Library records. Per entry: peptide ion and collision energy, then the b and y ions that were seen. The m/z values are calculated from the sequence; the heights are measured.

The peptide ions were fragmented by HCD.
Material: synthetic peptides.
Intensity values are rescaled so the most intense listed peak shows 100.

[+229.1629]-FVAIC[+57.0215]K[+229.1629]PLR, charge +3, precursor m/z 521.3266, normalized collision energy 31
175.119, Intensität 35 = y1+
377.239, Intensität 10 = b1+
385.256, Intensität 8 = y3+
451.776, Intensität 4 = y5++
476.307, Intensität 11 = b2+
508.318, Intensität 6 = y6++
543.836, Intensität 16 = y7++
547.344, Intensität 25 = b3+
589.362, Intensität 100 = b6++
593.371, Intensität 28 = y8++
637.888, Intensität 3 = b7++
660.428, Intensität 11 = b4+
694.430, Intensität 75 = b8++
742.514, Intensität 4 = y4+
820.459, Intensität 5 = b5+
902.544, Intensität 6 = y5+
1086.666, Intensität 4 = y7+

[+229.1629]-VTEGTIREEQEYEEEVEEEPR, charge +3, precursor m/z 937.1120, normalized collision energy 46
175.119, Intensität 49 = y1+
272.172, Intensität 100 = y2+
329.239, Intensität 20 = b1+
401.214, Intensität 5 = y3+
430.286, Intensität 8 = b2+
493.795, Intensität 2 = b7++
530.257, Intensität 7 = y4+
558.317, Intensität 2 = b8++
559.329, Intensität 11 = b3+
616.350, Intensität 11 = b4+
622.838, Intensität 4 = b9++
659.299, Intensität 3 = y5+
686.867, Intensität 2 = b10++
717.398, Intensität 18 = b5+
751.388, Intensität 8 = b11++
758.368, Intensität 5 = y6+
830.482, Intensität 4 = b6+
832.920, Intensität 3 = b12++
887.411, Intensität 3 = y7+
897.441, Intensität 5 = b13++
961.963, Intensität 4 = b14++
1016.453, Intensität 3 = y8+
1026.484, Intensität 3 = b15++
1145.496, Intensität 2 = y9+
1308.559, Intensität 2 = y10+

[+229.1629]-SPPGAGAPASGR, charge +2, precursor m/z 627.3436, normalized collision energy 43
175.119, Intensität 38 = y1+
317.202, Intensität 100 = b1+
319.172, Intensität 7 = y3+
420.720, Intensität 40 = y10++
469.246, Intensität 57 = y11++
487.262, Intensität 45 = y5+
558.299, Intensität 7 = y6+
568.329, Intensität 8 = b4+
615.321, Intensität 16 = y7+
639.366, Intensität 5 = b5+
686.358, Intensität 14 = y8+
696.388, Intensität 23 = b6+
743.379, Intensität 41 = y9+
767.425, Intensität 32 = b7+
840.432, Intensität 69 = y10+
937.485, Intensität 93 = y11+

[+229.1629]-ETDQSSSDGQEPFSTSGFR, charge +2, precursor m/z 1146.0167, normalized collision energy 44
175.119, Intensität 42 = y1+
322.187, Intensität 5 = y2+
359.213, Intensität 58 = b1+
379.209, Intensität 9 = y3+
460.260, Intensität 19 = b2+
466.241, Intensität 12 = y4+
567.289, Intensität 9 = y5+
575.287, Intensität 100 = b3+
654.321, Intensität 7 = y6+
703.346, Intensität 25 = b4+
790.378, Intensität 16 = b5+
877.410, Intensität 10 = b6+
898.442, Intensität 50 = y8+
964.442, Intensität 5 = b7+
1079.469, Intensität 17 = b8+
1136.490, Intensität 8 = b9+
1212.564, Intensität 36 = y11+
1393.592, Intensität 4 = b11+

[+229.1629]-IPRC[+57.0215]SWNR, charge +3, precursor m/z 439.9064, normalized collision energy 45
175.119, Intensität 82 = y1+
289.162, Intensität 17 = y2+
298.708, Intensität 12 = b3++
343.254, Intensität 100 = b1+
378.723, Intensität 3 = b4++
422.239, Intensität 5 = b5++
475.241, Intensität 14 = y3+
488.233, Intensität 10 = y7++
562.273, Intensität 20 = y4+
722.304, Intensität 23 = y5+

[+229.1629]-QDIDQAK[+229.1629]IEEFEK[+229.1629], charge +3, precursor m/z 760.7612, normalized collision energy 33
358.229, Intensität 25 = b1+
376.276, Intensität 56 = y1+
473.256, Intensität 68 = b2+
505.318, Intensität 19 = y2+
586.340, Intensität 23 = b3+
629.364, Intensität 61 = b7++
652.387, Intensität 32 = y3+
685.906, Intensität 32 = b8++
690.911, Intensität 19 = y7++
701.367, Intensität 81 = b4+
726.429, Intensität 16 = y8++
750.427, Intensität 44 = b9++
781.429, Intensität 35 = y4+
790.458, Intensität 100 = y9++
814.948, Intensität 39 = b10++
829.425, Intensität 18 = b5+
847.972, Intensität 28 = y10++
888.483, Intensität 18 = b11++
900.462, Intensität 14 = b6+
904.514, Intensität 39 = y11++
910.472, Intensität 37 = y5+
953.004, Intensität 37 = b12++
962.027, Intensität 49 = y12++
1023.556, Intensität 28 = y6+

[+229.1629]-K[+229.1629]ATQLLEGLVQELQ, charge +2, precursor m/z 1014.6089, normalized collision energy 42
147.076, Intensität 44 = y1+
260.160, Intensität 18 = y2+
587.428, Intensität 31 = b1+
621.895, Intensität 47 = b7++
650.405, Intensität 100 = b8++
658.465, Intensität 16 = b2+
706.948, Intensität 12 = b9++
756.482, Intensität 2 = b10++
759.513, Intensität 12 = b3+
887.571, Intensität 30 = b4+
1000.656, Intensität 21 = b5+
1113.740, Intensität 8 = b6+
1242.782, Intensität 5 = b7+
1299.804, Intensität 10 = b8+
1412.888, Intensität 2 = b9+

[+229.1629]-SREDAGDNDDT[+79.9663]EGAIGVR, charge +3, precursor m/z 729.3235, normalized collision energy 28
175.119, Intensität 17 = y1+
301.677, Intensität 3 = b3++
331.209, Intensität 10 = y3+
359.190, Intensität 63 = b4++
394.709, Intensität 5 = b5++
423.219, Intensität 3 = b6++
444.293, Intensität 7 = y4+
480.733, Intensität 100 = b7++
515.330, Intensität 4 = y5+
537.754, Intensität 6 = b8++
572.352, Intensität 27 = y6+
595.268, Intensität 59 = b9++
652.781, Intensität 57 = b10++
701.394, Intensität 37 = y7+
743.288, Intensität 3 = b11++
807.810, Intensität 3 = b12++
871.839, Intensität 5 = b14++
882.408, Intensität 4 = y8+
928.381, Intensität 5 = b15++
956.892, Intensität 5 = b16++
960.458, Intensität 2 = b7+
997.435, Intensität 5 = y9+
1006.426, Intensität 3 = b17++
1226.505, Intensität 12 = y11+
1469.590, Intensität 4 = y14+